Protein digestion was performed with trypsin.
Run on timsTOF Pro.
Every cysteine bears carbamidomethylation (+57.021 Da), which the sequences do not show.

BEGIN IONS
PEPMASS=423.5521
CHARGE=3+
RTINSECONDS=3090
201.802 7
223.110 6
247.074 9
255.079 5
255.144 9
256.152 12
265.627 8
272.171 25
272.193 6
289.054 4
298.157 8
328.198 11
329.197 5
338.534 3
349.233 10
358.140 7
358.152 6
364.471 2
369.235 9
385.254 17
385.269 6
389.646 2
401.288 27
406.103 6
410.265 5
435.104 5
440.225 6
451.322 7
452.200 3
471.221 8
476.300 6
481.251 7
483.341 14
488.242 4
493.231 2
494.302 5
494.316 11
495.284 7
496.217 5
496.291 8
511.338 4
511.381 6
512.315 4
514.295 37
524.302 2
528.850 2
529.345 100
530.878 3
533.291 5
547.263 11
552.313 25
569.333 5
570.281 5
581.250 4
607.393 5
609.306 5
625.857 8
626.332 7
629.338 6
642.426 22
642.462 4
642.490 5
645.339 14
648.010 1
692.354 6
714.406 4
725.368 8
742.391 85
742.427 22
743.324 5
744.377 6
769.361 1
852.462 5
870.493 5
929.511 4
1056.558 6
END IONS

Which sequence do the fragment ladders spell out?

Neutral precursor mass: 1267.634 Da, from m/z 423.5521 at charge 3+.

y series | from C-terminus | start H2O + H+ (19.018):
y2 272.171: +253.153 = perhaps P + R (order unknown)
y3 385.254: +113.083 = L/I
y4 514.295: +129.041 = E
y5 645.339: +131.044 = M
y6 742.391: +97.052 = P
y7 870.493: +128.102 = K
y8 1056.558: +186.065 = W
From: last y ion; to: whole peptide (MH+); difference: 212.08 = perhaps D + P (order unknown)

That gives [gap 212.08]WKPMEL[gap 253.153]; these steps do not settle the rest. L = Leu or Ile.

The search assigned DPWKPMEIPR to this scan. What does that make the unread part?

Gap 212.08 -> DP (212.080)
Gap 253.153 -> PR (253.154)
The peptide's calculated mass is 1267.638 Da.

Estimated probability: 99%
Peaks accounted for: 255.144 [y2-NH3]; 272.171 [y2]; 358.140 [int. PME]; 385.254 [y3]; 496.291 [y4-H2O]; 514.295 [y4]; 645.339 [y5]; 725.368 [y6-NH3]; 742.391 [y6]; 852.462 [y7-H2O]; 870.493 [y7]; 1056.558 [y8]